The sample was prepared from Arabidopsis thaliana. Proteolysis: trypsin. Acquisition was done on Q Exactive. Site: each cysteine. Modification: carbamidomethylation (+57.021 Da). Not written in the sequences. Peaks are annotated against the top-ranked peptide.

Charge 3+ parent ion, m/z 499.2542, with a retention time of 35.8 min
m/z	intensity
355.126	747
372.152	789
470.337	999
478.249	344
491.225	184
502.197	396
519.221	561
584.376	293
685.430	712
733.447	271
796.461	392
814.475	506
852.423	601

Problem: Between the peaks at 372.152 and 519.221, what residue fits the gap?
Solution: Measured gap 147.069 versus residue mass 147.068: a match to phenylalanine (F).

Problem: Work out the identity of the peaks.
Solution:
mz,ion
470.34,y4
584.38,y5
685.43,y6
814.48,y7
372.15,b3
519.22,b4
796.46,y7-H2O
355.13,b3-NH3
502.20,b4-NH3
491.23,a4

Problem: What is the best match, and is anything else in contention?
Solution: QDQFYETNPLLK (99%)